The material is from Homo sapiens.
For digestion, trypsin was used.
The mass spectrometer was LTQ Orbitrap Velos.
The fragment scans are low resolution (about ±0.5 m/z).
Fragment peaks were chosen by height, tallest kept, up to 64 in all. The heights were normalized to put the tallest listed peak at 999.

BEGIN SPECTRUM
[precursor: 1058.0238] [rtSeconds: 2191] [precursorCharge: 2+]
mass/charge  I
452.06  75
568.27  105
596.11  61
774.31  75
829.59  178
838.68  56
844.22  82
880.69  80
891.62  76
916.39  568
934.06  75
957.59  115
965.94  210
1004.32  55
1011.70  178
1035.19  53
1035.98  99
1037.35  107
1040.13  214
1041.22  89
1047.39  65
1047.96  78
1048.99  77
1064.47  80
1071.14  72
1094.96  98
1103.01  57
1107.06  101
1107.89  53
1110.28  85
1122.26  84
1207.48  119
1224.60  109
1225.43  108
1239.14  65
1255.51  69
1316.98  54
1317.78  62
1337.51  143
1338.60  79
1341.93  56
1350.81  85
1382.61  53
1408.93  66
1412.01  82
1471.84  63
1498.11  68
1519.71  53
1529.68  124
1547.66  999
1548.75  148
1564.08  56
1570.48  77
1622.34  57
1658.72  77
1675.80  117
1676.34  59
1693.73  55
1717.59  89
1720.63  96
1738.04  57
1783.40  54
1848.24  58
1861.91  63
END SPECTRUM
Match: SPVGVQPILNEHTFCAGMSK, 99%
Molecular formula: C92H147N25O28S2 | Monoisotopic mass: 2114.0289 Da | Mass error: +2.0 ppm | Matched intensity: 50% | Bond coverage: 9 of 19 | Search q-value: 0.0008 | Protein match: Haptoglobin (HP, P00738) | Residues: 326-345 | Taxon: Homo sapiens
What each peak is: 596.11 is y6, 844.22 is y8, 1110.28 is y10, 1224.60 is y11, 1337.51 is y12, 1547.66 is y14, 774.31 is y14 2+, 916.39 is y17 2+, 965.94 is y18 2+, 568.27 is b6, 891.62 is b9, 1519.71 is b14, 1693.73 is b16, 1207.48 is y11-NH3, 1529.68 is y14-H2O, 1658.72 is y15-NH3, 829.59 is y15-H2O 2+, 1675.80 is y15 or b16-H2O, 1338.60 is y12 M+1, 1548.75 is y14 M+1